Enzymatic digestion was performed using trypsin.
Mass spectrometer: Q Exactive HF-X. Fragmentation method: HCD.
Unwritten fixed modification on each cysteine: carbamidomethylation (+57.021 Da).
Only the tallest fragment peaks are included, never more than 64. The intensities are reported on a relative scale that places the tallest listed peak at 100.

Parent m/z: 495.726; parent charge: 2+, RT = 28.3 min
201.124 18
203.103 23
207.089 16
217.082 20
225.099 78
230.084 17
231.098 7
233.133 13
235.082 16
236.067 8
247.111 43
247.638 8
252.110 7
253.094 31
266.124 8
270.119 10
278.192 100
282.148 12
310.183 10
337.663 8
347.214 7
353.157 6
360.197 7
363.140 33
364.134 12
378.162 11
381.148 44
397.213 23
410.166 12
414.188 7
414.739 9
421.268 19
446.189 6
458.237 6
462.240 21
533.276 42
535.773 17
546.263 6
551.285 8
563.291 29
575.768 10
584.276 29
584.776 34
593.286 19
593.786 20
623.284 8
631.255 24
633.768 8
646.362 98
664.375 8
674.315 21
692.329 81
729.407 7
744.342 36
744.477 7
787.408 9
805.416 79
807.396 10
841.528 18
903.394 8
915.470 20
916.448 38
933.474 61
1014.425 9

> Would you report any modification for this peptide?
Yes, oxidation on M2, phosphorylation on S6 and a heavy SILAC label on R8.

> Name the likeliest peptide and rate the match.
* VM[Oxidation]LADS[Phospho]PR[Label:13C(6)] - 0.99

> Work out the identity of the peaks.
b2 at 247.111, y2 at 278.192, y3-H3PO4 at 347.214, b3 at 360.197, y7++ at 446.189, y4-H3PO4 at 462.240, y5-H3PO4 at 533.276, b5 at 546.263, y5 at 631.255, y6-H3PO4 at 646.362, y6 at 744.342

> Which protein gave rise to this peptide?
RNA-binding protein 45 (RBM45, Q8IUH3), residues 459 to 466.

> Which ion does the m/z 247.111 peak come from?
m/z: 247.111 | Ion: b2 | Description: the first 2 residues (VM), charge 1+

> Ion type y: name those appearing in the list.
y2, y5, y6 and y7.